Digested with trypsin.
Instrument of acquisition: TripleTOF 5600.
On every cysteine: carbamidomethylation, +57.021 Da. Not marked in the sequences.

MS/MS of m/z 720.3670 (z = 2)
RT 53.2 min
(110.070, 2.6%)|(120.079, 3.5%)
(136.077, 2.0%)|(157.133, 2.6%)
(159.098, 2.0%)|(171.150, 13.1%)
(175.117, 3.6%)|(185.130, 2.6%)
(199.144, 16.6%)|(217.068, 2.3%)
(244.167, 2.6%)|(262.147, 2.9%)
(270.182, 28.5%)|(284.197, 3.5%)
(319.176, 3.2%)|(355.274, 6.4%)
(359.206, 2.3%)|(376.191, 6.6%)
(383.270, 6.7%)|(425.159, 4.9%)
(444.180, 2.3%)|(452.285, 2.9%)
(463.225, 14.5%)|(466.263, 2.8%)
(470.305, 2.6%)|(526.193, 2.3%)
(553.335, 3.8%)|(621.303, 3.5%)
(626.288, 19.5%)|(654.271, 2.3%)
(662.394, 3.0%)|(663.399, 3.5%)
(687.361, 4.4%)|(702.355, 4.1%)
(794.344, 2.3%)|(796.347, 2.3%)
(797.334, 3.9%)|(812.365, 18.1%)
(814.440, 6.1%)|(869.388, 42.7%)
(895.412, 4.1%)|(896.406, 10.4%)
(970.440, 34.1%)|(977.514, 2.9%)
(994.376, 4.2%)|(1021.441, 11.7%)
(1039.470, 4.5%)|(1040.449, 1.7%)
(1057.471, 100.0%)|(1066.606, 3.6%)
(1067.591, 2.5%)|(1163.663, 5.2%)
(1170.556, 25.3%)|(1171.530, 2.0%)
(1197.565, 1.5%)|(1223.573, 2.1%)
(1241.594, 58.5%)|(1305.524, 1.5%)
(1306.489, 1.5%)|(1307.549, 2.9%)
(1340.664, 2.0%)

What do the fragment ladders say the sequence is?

At charge 2+, a precursor m/z of 720.3670 gives a neutral mass of 1438.719 Da.

Reading from the C-terminal end, the y series starts at water plus a proton (19.018):
y1 175.117: +156.099 = R
y2 262.147: +87.030 = S
y3 319.176: +57.029 = G
y4 376.191: +57.015 = G
y5 463.225: +87.034 = S
y6 626.288: +163.063 = Y
y7 812.365: +186.077 = W
y8 869.388: +57.023 = G
y9 970.440: +101.052 = T
y10 1057.471: +87.031 = S
y11 1170.556: +113.085 = L/I
y12 1241.594: +71.038 = A
y13 1340.664: +99.070 = V
MH+ minus the last y ion: 99.06 = V

b ions in order from the N-terminus, measured from a proton (1.007):
b2 199.144: +198.137 = a gap consistent with V + V
b3 270.182: +71.038 = A
b4 383.270: +113.088 = L/I
b5 470.305: +87.035 = S
b? 814.440: +344.135 = a gap that this step does not resolve
b? 977.514: +163.074 = Y

The matched sequence, VVALSTGWYSGGSR, has a theoretical mass of 1438.720 Da. Note that the steps do not separate L from I.

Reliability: almost certain
Peaks accounted for: 1057.47 -> y10+ | 1241.59 -> y12+ | 869.39 -> y8+ | 970.44 -> y9+ | 270.18 -> b3+ | 1170.56 -> y11+ | 626.29 -> y6+ | 812.37 -> y7+ | 199.14 -> b2+ | 463.23 -> y5+ | 171.15 -> a2+ | 383.27 -> b4+ | 376.19 -> y4+ | 355.27 -> a4+ | 814.44 -> b8+ | 1039.47 -> y10-H2O+ | 553.34 -> b6-H2O+ | 175.12 -> y1+ | 284.20 -> int VAL | 621.30 -> y12++ | 319.18 -> y3+ | 262.15 -> y2+ | 452.29 -> b5-H2O+ | 977.51 -> b9+ | 157.13 -> int AL-CO | 185.13 -> int AL | 470.31 -> b5+ | 794.34 -> y7-H2O+ | 1223.57 -> y12-H2O+ | 136.08 -> imm. Y | 1340.66 -> y13+ | 1040.45 -> y10-NH3+